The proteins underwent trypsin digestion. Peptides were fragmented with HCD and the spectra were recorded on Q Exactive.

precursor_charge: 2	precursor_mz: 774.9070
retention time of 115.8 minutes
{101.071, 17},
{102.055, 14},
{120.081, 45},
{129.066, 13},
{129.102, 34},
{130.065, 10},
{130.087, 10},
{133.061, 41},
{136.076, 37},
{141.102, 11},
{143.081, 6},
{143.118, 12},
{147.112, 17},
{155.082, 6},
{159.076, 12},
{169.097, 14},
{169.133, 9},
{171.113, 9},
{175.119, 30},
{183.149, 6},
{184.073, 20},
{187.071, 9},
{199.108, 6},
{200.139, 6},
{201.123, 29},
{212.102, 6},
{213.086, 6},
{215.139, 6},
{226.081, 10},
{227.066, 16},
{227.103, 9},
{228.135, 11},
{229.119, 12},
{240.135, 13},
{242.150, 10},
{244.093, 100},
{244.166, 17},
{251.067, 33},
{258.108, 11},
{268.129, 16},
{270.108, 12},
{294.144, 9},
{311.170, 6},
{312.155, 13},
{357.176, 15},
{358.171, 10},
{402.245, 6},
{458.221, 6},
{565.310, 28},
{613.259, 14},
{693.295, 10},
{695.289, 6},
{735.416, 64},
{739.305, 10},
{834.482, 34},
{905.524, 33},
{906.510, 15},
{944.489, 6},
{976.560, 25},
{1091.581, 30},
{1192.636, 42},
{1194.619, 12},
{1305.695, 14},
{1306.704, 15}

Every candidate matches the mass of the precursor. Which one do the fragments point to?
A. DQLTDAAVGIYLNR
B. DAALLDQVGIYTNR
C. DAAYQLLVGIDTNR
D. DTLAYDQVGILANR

DQLTDAAVGIYLNR, listed as A.

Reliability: near certain, 99%
Peak labels: {"Imm-Q": 101.071, "Imm-Y": 136.076, "int AA": 143.081, "int AV-CO": 143.118, "int DA-CO": 159.076, "int AV": 171.113, "y(1)": 175.119, "int DA": 187.071, "int LN-CO": 200.139, "int LT": 215.139, "b(2)-H2O": 226.081, "b(2)-NH3": 227.066, "int LN": 228.135, "int QL": 242.150, "b(2)": 244.093, "int DAA": 258.108, "b(3)": 357.176, "y(3)": 402.245, "b(4)": 458.221, "y(4)": 565.310, "y(6)": 735.416, "y(7)": 834.482, "y(8)": 905.524, "y(9)": 976.560, "y(10)": 1091.581, "y(11)": 1192.636, "y(12)": 1305.695, "y(12) isotope": 1306.704}